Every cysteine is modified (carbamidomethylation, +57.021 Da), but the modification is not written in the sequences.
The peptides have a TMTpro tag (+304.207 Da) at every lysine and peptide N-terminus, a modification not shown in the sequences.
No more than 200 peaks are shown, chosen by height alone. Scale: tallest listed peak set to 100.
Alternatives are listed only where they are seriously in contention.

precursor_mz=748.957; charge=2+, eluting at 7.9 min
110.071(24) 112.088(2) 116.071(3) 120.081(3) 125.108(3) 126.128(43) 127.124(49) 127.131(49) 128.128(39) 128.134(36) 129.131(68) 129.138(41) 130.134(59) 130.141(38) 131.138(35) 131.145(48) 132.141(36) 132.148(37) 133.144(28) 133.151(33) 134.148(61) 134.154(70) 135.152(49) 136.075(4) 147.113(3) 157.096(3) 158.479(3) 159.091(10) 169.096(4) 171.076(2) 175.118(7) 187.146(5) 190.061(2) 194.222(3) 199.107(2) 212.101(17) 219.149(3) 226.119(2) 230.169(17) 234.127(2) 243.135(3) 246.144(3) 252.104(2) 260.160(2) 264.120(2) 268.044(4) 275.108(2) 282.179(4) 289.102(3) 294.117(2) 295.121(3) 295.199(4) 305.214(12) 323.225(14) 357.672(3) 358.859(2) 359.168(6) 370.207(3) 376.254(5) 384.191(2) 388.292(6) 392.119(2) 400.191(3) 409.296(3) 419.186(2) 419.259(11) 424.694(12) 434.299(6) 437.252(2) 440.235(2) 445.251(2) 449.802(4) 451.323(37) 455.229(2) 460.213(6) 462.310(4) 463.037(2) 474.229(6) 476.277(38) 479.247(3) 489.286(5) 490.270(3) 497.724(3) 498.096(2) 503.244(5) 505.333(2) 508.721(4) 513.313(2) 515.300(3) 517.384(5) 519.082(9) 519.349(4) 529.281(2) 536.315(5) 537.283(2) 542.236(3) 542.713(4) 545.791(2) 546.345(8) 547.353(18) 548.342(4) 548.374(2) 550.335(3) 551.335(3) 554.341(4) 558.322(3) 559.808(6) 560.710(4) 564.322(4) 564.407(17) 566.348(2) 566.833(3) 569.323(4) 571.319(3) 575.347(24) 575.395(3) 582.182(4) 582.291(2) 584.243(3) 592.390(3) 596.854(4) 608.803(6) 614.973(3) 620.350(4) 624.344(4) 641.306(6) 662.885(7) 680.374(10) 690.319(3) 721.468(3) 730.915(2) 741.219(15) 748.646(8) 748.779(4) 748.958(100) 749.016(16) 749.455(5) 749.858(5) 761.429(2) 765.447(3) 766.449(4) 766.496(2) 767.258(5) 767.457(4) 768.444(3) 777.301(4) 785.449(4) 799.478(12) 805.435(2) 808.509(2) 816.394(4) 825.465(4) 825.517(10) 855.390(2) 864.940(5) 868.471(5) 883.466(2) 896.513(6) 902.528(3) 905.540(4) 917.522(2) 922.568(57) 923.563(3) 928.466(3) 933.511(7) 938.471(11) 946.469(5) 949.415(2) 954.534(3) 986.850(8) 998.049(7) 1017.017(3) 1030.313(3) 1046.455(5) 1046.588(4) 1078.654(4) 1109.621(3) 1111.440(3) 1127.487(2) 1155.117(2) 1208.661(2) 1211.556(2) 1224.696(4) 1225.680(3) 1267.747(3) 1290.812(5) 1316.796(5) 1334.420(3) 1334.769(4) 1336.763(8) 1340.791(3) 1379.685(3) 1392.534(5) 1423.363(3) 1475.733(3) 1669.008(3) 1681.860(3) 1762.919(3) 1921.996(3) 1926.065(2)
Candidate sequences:
1. NGVPNFLK [confident, 98%]
Modifications: only the fixed ones
Elemental formula: C57[13C]14H115N13[15N]4O17
Intensity explained: 63%
Backbone bonds with an ion: 6 of 7
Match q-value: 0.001
Protein: Phosphatidylcholine transfer protein (PCTP, Q9UKL6)
Peak annotations: immonium F = 120.081 | tag reporter = 126.128 | tag reporter = 127.124 | tag reporter = 127.131 | tag reporter = 128.128 | tag reporter = 128.134 | tag reporter = 129.131 | tag reporter = 129.138 | tag reporter = 130.134 | tag reporter = 130.141 | tag reporter = 131.138 | tag reporter = 131.145 | tag reporter = 132.141 | tag reporter = 132.148 | tag reporter = 133.144 | tag reporter = 133.151 | tag reporter = 134.148 | tag reporter = 134.154 | tag reporter = 135.152 | whole tag = 305.214 | b1 = 419.259 | y1-17 = 434.299 | y1 = 451.323 | b2 = 476.277 | a3 = 547.353 | b3-17 = 558.322 | y2 = 564.407 | b3 = 575.347 | precursor^2 = 748.958 | precursor^2 M+1 = 749.455 | b5-18 = 768.444 | y4 = 825.517 | y5-17 = 905.540 | y5 = 922.568 | y5 M+1 = 923.563 | b6 = 933.511 | b7 = 1046.588 | y7 = 1078.654

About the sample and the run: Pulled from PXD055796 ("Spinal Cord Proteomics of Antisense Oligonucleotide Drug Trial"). Taxon: Homo sapiens. Sample conditions: run type: fraction series; material: spinal cord tissue; extract: high-pH reversed-phase peptide fraction; fraction: 24. Proteolysis: trypsin. MS2 spectra: HCD, acquired on Orbitrap Astral.